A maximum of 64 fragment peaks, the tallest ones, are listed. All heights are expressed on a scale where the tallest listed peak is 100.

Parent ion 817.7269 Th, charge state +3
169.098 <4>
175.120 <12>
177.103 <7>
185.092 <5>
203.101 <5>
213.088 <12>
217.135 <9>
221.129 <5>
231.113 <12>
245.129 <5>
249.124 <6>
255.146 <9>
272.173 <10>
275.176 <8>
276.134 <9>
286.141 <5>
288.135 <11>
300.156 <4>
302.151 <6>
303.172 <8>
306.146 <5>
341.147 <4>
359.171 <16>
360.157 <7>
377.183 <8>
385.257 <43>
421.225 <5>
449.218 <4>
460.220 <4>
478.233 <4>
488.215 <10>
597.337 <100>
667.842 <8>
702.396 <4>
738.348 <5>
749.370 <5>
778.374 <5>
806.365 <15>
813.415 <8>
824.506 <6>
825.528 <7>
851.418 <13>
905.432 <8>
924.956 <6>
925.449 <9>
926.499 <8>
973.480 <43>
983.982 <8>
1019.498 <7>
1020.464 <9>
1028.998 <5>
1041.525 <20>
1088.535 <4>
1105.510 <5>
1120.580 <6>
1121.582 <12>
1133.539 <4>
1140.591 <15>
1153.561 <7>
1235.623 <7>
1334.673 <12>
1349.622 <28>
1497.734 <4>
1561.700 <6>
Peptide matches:
1. AGFTEPFGFYH(cam)VDITDPDLPR (90%)
Monoisotopic mass: 2450.1543 Da | Precursor mass error: +1.9 ppm | Cleavages seen: 15 of 20 | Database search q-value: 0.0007 | Protein: beta-glucosidase (692627, Q86D78) | Residues: 449-469 | Observed mass: 2450.159 Da
Identified fragments:
175.120 → y1
185.092 → int(DP-28)
213.088 → int(DP)
217.135 → int(PF-28)
221.129 → int(FT-28)
231.113 → int(FT-18)
245.129 → int(PF)
249.124 → int(FT)
255.146 → y2-17
272.173 → y2
276.134 → b3
288.135 → int(GFT-18)
302.151 → int(PFG)
306.146 → int(GFT)
359.171 → b4-18
377.183 → b4
385.257 → y3
449.218 → int(PFGF)
488.215 → b5-18
597.337 → y5
667.842 → y11(2+)
749.370 → y12(2+)
806.365 → int(PFGFYH(cam))
813.415 → y7
851.418 → y14(2+)
924.956 → y15(2+)
926.499 → y8
973.480 → y16(2+)
1028.998 → y17-18(2+)
1041.525 → y9
1088.535 → y18(2+)
1140.591 → y10
1334.673 → y11
1497.734 → y12

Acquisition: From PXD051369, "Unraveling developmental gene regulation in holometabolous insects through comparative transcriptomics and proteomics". The sample comes from Bombyx mori. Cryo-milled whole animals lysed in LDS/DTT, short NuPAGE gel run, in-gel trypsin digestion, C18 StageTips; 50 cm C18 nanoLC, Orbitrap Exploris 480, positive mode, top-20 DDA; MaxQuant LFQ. Conditions of this sample: material: whole animal; time: pupa, day 3 post-pupation; stage: pupa. Digested with trypsin. Fragmentation: HCD; instrument: Orbitrap Exploris 480.